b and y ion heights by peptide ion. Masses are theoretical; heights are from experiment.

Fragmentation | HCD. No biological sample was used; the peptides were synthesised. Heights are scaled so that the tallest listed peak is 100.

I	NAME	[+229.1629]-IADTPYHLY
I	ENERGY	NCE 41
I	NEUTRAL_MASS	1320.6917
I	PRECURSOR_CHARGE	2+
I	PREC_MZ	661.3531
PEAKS
[182.081,2] y1
[295.165,3] y2
[343.254,20] b1
[414.291,14] b2
[432.224,4] y3
[514.274,1] b7(2+)
[529.318,95] b3
[630.366,100] b4
[727.419,18] b5
[890.482,60] b6
$$$$

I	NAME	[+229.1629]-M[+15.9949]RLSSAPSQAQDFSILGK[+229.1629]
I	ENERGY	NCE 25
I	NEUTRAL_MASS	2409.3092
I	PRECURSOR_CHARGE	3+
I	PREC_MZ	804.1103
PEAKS
[376.276,14] y1
[433.297,96] y2
[446.250,5] b6(2+)
[546.381,96] y3
[568.829,2] y8(2+)
[602.321,17] b9(2+)
[637.840,17] b10(2+)
[659.465,30] y4
[701.869,35] b11(2+)
[746.497,49] y5
[759.383,100] b12(2+)
[795.938,3] y13(2+)
[832.917,42] b13(2+)
[876.433,49] b14(2+)
[891.492,10] b6
[893.566,53] y6
[932.975,72] b15(2+)
[989.517,69] b16(2+)
[1008.593,25] y7
[1017.563,2] y17(2+)
[1018.028,12] b17(2+)
[1136.651,13] y8
[1203.635,6] b9
[1207.688,6] y9
[1274.672,6] b10
[1402.731,2] b11
[1519.832,2] y12
$$$$

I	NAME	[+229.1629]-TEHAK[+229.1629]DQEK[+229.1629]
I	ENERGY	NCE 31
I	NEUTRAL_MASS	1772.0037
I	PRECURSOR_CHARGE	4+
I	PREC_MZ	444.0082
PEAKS
[299.163,59] b3(2+)
[334.682,15] b4(2+)
[342.543,25] b5(3+)
[376.276,18] y1
[380.885,100] b6(3+)
[423.572,16] b7(3+)
[460.260,40] b2
[466.586,10] b8(3+)
[505.318,22] y2
[513.311,6] b5(2+)
[553.335,36] y5(2+)
[570.824,12] b6(2+)
[588.853,48] y6(2+)
[597.319,9] b3
[633.377,20] y3
[748.404,11] y4
$$$$

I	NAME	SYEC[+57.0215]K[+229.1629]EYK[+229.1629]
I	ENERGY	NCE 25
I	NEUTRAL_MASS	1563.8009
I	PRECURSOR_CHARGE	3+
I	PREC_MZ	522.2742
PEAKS
[251.103,37] b2
[270.173,2] y2(2+)
[376.276,47] y1
[380.145,12] b3
[449.221,9] b5(2+)
[513.323,38] y4(2+)
[513.742,10] b6(2+)
[539.339,50] y2
[540.176,2] b4
[593.339,72] y5(2+)
[595.273,3] b7(2+)
[657.860,100] y6(2+)
[668.382,36] y3
[739.392,1] y7(2+)
[1026.476,2] b6
$$$$

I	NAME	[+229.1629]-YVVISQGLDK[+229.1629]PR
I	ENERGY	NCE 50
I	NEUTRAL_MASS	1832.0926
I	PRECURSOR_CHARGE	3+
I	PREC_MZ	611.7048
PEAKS
[175.119,43] y1
[272.172,27] y2
[315.218,5] y3(2+)
[393.234,100] b1
[492.302,92] b2
[565.330,1] y8(2+)
[591.370,52] b3
[629.430,19] y3
[704.454,8] b4
[744.457,2] y4
[791.486,3] b5
[914.562,3] y6
[976.567,1] b7
[1129.653,3] y8
[1242.737,1] y9
$$$$

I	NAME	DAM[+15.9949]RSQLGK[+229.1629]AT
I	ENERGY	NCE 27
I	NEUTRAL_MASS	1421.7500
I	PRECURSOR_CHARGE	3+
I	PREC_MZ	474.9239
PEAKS
[120.066,24] y1
[187.071,16] b2
[191.103,18] y2
[353.153,13] b6(2+)
[359.737,9] y5(2+)
[545.333,22] y8(2+)
[548.361,23] y3
[605.382,100] y4
[616.835,53] b9(2+)
[618.850,52] y9(2+)
[652.353,33] b10(2+)
[705.298,59] b6
[718.466,32] y5
$$$$

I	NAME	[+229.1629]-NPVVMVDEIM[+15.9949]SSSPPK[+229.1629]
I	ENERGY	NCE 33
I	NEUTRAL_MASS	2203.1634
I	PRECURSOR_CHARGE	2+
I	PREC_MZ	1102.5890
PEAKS
[344.213,47] b1
[376.276,32] y1
[441.266,7] b2
[473.328,16] y2
[540.334,25] b3
[570.381,100] y3
[639.403,39] b4
[657.413,21] y4
[744.445,9] y5
[770.443,16] b5
[831.477,16] y6
[869.512,12] b6
[984.539,12] b7
[1113.581,9] b8
[1226.665,9] b9
$$$$

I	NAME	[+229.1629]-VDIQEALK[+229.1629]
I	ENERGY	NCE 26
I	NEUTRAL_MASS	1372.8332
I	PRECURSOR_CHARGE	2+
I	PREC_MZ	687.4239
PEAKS
[329.239,52] b1
[376.276,61] y1
[444.266,100] b2
[489.360,28] y2
[557.350,30] b3
[560.397,38] y3
[685.408,27] b4
[689.440,30] y4
[814.451,44] b5
[817.498,43] y5
[885.488,29] b6
[930.582,80] y6
[998.572,37] b7
[1045.609,66] y7
$$$$

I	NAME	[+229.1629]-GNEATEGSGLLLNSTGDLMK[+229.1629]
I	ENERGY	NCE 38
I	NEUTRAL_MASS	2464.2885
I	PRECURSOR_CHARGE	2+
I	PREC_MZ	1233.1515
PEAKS
[287.192,17] b1
[376.276,93] y1
[401.235,20] b2
[507.316,43] y2
[530.277,69] b3
[601.314,51] b4
[620.400,100] y3
[702.362,40] b5
[735.427,14] y4
[792.449,33] y5
[831.405,60] b6
[888.426,20] b7
[893.496,23] y6
[975.458,32] b8
[980.528,40] y7
[1032.479,47] b9
[1094.571,35] y8
[1145.564,51] b10
[1207.655,27] y9
[1258.648,46] b11
[1320.740,15] y10
[1371.732,15] b12
[1485.775,11] b13
[1490.845,8] y12
[1634.898,10] y14
[1763.941,4] y15
$$$$

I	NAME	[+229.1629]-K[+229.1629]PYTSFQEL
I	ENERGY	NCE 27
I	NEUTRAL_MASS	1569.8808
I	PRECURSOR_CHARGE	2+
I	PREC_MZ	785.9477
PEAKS
[132.102,3] y1
[261.145,2] y2
[389.203,6] y3
[474.800,8] b4(2+)
[518.316,11] b5(2+)
[536.271,1] y4
[587.428,34] b1
[591.850,21] b6(2+)
[655.879,76] b7(2+)
[720.400,100] b8(2+)
[724.351,2] y6
[847.544,2] b3
[948.592,2] b4
[984.467,8] y8
[1035.624,3] b5
[1182.692,4] b6
[1310.751,2] b7
$$$$